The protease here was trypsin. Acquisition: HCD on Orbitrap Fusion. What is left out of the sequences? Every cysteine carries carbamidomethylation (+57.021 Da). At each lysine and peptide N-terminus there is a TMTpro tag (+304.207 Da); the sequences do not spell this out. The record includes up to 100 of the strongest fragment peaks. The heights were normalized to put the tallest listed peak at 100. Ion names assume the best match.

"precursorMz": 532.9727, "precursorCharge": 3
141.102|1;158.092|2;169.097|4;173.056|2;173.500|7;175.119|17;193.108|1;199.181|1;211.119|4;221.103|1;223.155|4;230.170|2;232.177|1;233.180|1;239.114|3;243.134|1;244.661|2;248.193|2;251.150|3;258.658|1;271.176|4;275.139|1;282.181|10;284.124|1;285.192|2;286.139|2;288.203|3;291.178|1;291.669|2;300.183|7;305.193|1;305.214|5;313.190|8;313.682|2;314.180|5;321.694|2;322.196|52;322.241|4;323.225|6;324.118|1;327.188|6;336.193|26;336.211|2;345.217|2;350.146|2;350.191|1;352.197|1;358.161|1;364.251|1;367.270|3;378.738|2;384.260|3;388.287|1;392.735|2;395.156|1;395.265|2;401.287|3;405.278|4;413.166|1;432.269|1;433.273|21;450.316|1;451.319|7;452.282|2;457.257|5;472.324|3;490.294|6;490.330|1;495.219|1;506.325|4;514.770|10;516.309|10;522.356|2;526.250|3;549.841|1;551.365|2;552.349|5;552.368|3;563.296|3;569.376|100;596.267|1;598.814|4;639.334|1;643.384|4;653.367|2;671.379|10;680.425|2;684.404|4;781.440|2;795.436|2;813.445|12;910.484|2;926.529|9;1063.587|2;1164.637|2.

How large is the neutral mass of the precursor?
1595.896 Da, calculated as (m/z − 1.00728) × 3.

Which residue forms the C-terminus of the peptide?
The residue is arginine (R).

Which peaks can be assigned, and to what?
y1: 175.12
y2: 288.20
y3: 401.29
y4: 472.32
y5: 569.38
y5^2: 285.19
y6: 684.40
y7: 813.45
y8: 926.53
y9: 1063.59
y10: 1164.64
b1: 433.27
b3: 671.38
b3^2: 336.19
b4^2: 392.74
b5^2: 457.26
b6^2: 514.77
b7^2: 563.30
b8^2: 598.81
y1-NH3: 158.09
y2-NH3: 271.18
y3-NH3: 384.26
y5-NH3: 552.35
y7-H2O: 795.44
b2-H2O: 516.31
b3-H2O: 653.37
b3-H2O^2: 327.19
a1: 405.28
a2: 506.33
a3: 643.38
PA-CO internal: 141.10
PA internal: 169.10
TH-CO internal: 211.12
TH-H2O internal: 221.10
HI-CO internal: 223.16
TH internal: 239.11
IE internal: 243.13
HI internal: 251.15
PAL internal: 282.18
DPA internal: 284.12
THI internal: 352.20
IED internal: 358.16
PALI internal: 395.27
EDPA internal: 413.17
HIED internal: 495.22
intact tag: 305.21

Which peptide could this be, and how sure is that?
QTHIEDPALIR
Match confidence: 99%